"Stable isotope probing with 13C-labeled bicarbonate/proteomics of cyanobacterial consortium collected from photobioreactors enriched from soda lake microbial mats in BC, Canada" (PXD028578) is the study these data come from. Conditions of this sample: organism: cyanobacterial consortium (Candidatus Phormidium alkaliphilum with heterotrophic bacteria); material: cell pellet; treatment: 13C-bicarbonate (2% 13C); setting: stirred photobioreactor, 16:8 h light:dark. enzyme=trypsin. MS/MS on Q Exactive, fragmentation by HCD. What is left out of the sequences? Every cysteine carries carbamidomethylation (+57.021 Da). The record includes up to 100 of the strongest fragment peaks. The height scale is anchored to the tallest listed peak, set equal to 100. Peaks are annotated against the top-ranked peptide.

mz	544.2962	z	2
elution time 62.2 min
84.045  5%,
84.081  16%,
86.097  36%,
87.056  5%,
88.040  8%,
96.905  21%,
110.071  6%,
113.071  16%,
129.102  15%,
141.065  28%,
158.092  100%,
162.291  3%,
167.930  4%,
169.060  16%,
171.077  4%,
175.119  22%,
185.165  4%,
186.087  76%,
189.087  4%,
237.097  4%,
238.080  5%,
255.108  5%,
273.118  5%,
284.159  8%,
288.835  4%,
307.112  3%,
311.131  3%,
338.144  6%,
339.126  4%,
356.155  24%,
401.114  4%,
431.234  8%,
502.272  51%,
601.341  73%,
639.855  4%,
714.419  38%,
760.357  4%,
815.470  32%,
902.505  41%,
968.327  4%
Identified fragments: 175.12 (y1 +R); 431.23 (y4 +NAA); 502.27 (y5 +A); 601.34 (y6 +V); 714.42 (y7 +I); 815.47 (y8 +T); 902.51 (y9 +S); 186.09 (b2 +NA); 273.12 (b3 +S); 169.06 (b2-NH3); 255.11 (b3-H2O); 356.16 (b4-H2O); 87.06 (a1); 158.09 (a2); 171.08 (int(ST-H2O)); 189.09 (int(ST)); 86.10 (Imm-L/I)
Ranking:
1. NASTIVANAAR | very high
Modifications: none
Mass error: -0.3 ppm
Explained intensity: 75%
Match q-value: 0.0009
Neutral mass: 1086.578 Da
Order taken from the database: N1-A2, N8-A10